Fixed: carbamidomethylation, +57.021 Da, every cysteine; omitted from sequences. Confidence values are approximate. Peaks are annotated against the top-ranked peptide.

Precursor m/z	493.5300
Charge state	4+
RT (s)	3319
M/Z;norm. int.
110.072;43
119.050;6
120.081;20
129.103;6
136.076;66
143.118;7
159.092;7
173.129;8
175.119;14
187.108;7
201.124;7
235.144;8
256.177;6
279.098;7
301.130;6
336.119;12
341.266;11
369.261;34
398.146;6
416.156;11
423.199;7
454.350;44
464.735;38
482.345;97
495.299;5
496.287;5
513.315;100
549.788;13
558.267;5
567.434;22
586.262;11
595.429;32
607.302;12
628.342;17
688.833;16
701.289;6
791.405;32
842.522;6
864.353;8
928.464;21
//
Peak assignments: imm H 110.072, b2-NH3++ 120.081, imm Y 136.076, y1+ 175.119, b2+ 256.177, internal YD 279.098, internal HY 301.130, internal YDG 336.119, a3+ 341.266, b3+ 369.261, internal HYD 416.156, internal DGIH 423.199, a4+ 454.350, y7++ 464.735, b4+ 482.345, y4-NH3+ 496.287, y4+ 513.315, y9++ 549.788, a5+ 567.434, b5+ 595.429, y10++ 607.302, y5+ 628.342, y11++ 688.833, y6+ 791.405, y7+ 928.464
Proposed peptides:
1. RVLLIYDGIHYDPLQR [fairly high, 90%]
Mods: none
Molecular formula: C91H143N25O24
Intensity explained: 87%
Source protein: Ubiquitin thioesterase OTU1 (YOD1, Q5VVQ6)
Measured neutral mass: 1970.091 Da
Order not fixed by the main ion series: R1-V2, G8-I9, P13-Q15

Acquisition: Sample origin: Homo sapiens. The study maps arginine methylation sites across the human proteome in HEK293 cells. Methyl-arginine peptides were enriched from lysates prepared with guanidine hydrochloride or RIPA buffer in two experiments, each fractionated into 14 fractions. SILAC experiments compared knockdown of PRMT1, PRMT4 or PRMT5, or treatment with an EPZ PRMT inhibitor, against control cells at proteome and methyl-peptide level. Sample details: strain: HEK293; material: cells; extract: total proteome; method: SILAC labelling; fraction: 12. Proteolysis was carried out with trypsin. The fragmentation method was HCD.